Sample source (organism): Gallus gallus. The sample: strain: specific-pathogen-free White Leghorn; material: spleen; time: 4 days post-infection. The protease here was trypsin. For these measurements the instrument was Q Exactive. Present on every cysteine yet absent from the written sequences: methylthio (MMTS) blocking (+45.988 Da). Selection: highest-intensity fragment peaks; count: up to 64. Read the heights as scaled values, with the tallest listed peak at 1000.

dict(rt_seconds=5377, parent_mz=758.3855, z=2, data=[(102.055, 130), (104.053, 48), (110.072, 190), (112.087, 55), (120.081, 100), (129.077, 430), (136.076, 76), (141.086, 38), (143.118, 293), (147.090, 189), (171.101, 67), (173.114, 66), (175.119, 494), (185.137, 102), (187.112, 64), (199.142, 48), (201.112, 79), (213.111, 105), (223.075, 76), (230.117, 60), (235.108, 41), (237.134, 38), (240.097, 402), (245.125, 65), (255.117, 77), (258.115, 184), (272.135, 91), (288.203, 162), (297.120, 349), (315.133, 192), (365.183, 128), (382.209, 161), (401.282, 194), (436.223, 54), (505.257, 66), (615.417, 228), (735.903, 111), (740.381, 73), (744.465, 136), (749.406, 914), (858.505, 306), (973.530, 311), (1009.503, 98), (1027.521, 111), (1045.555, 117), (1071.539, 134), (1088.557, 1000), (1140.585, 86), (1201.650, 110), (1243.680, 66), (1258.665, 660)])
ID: EQGIDDNETLLLR, probability 99%
Molecular formula: C63H106N18O25; Precursor error: -0.8 ppm; Share of listed intensity explained: 52%; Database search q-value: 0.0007; Organism: Gallus gallus; Order not fixed by the main ion series: E1-Q2, T9-L10
Fragment annotation: [(102.055, "a1"), (112.087, "imm(R-NH3)"), (175.119, "y1"), (230.117, "a2"), (240.097, "b2-H2O"), (288.203, "y2"), (297.120, "b3-H2O"), (315.133, "b3"), (401.282, "y3"), (615.417, "y5"), (744.465, "y6"), (858.505, "y7"), (973.530, "y8"), (1071.539, "y9-NH3"), (1088.557, "y9"), (1201.650, "y10"), (1258.665, "y11")]